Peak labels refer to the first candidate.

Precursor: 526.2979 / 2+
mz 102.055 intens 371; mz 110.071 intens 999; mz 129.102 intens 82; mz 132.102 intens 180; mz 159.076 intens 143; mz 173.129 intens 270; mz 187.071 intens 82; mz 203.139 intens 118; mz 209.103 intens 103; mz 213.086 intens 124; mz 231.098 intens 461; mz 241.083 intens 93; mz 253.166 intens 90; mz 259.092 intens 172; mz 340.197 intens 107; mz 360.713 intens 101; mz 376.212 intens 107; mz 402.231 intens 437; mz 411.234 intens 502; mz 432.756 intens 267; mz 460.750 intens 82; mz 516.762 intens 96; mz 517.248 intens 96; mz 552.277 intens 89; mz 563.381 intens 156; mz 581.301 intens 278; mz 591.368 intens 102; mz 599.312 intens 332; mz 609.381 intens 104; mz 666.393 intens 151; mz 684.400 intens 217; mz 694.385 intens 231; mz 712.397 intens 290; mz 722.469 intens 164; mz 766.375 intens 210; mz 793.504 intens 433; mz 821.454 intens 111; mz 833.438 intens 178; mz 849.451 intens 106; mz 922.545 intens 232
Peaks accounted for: {"132.102": "y1+ +L", "203.139": "y2+ +A", "340.197": "y3+ +H", "609.381": "y5+ +RL", "722.469": "y6+ +L", "793.504": "y7+ +A", "922.545": "y8+ +E", "259.092": "b2+ +EE", "599.312": "b5+ +ALR", "712.397": "b6+ +L", "849.451": "b7+ +H", "460.750": "b8++ +A", "241.083": "b2-H2O+", "581.301": "b5-H2O+", "694.385": "b6-H2O+", "102.055": "a1+", "231.098": "a2+", "684.400": "a6+", "209.103": "HA internal", "110.071": "Imm-H"}
Proposed peptide: EEALRLHAL [0.99]
Modifications: none
Elemental formula: C46H78N14O14
Theoretical neutral mass: 1050.5822 Da
Precursor error: -0.9 ppm
Explained intensity: 60%
From protein: Rhophilin-1 (RHPN1, Q8TCX5)
Neutral mass: 1050.581 Da
Residues whose order the peaks leave open: none

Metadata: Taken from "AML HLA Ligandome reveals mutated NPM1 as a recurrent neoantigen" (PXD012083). Organism of origin: Homo sapiens. Recorded for this sample: material: peripheral blood mononuclear cells; clinical group: acute myeloid leukemia; extract: HLA-bound peptides (immunoprecipitation). Proteolytic digestion was not part of the sample preparation. Precursors were fragmented using HCD.